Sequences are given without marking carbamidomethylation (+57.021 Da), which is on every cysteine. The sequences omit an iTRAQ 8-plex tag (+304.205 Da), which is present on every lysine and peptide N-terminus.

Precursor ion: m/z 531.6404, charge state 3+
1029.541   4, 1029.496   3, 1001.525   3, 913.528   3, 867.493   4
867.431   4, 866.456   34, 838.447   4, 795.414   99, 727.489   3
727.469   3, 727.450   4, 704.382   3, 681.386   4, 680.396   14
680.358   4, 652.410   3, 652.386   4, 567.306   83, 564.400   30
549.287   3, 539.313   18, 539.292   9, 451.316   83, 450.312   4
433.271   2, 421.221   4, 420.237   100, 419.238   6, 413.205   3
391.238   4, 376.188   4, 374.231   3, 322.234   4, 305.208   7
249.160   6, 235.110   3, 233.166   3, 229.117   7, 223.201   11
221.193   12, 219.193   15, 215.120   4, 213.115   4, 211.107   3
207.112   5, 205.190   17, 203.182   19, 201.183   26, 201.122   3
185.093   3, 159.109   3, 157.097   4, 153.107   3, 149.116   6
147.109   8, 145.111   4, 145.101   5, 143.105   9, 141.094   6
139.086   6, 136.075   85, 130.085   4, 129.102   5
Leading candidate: DFIDAYLK 0.99
Calculated mass: 1591.9071 Da; Mass error: -4.9 ppm; Matched intensity: 67%; Organism: Felis catus; Precursor neutral mass: 1591.899 Da; Order taken from the database: none
Identified fragments: 451.316 [y1]; 564.400 [y2]; 727.469 [y3]; 913.528 [y5]; 420.237 [b1]; 567.306 [b2]; 680.396 [b3]; 795.414 [b4]; 866.456 [b5]; 391.238 [y4-NH3++]; 549.287 [b2-H2O]; 539.313 [a2]; 652.386 [a3]; 201.122 [int. ID-CO]; 229.117 [int. ID]; 376.188 [int. FID]; 136.075 [imm. Y]

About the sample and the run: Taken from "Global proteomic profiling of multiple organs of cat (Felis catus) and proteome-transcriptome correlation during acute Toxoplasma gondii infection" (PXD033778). Organism(s): Felis catus. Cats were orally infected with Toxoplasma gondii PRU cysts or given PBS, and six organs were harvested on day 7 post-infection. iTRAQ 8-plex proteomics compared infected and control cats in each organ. The sample: time: 7 days post-infection. Proteins were digested with trypsin. Measured on TripleTOF 5600.